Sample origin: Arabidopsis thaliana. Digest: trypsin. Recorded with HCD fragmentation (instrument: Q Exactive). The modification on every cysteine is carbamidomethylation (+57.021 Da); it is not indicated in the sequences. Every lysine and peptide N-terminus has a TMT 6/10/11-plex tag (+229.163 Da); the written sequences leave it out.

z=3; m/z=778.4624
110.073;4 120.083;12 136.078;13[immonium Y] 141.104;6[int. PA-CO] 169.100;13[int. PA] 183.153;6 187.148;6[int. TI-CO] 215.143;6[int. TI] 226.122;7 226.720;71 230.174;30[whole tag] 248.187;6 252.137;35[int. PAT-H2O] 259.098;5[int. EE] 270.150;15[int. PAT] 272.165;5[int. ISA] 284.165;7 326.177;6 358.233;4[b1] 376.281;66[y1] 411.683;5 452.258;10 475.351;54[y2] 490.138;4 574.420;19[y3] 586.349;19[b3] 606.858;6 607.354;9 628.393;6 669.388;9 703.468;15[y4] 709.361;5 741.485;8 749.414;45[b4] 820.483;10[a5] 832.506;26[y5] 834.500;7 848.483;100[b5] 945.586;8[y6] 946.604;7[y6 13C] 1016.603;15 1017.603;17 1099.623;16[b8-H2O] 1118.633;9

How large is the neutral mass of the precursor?
2332.365 Da, i.e. (m/z − 1.00728) × 3.

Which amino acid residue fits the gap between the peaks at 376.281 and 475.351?
For a gap of 99.070, the match is valine (V), with residue mass 99.068.

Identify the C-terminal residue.
K, that is, lysine.

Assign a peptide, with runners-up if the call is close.
QLDYVPATISALEEVVK
Reliability: confident
Competing matches: none

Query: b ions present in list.
b1, b3, b4 and b5.

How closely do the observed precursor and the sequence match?
The error is +15.3 ppm, given a calculated m/z of 778.4505.

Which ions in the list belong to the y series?
y1, y2, y3, y4, y5 and y6.

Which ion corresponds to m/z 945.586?
The ion observed at m/z 945.586 is y6. It represents the last 6 residues (LEEVVK), charge 1+.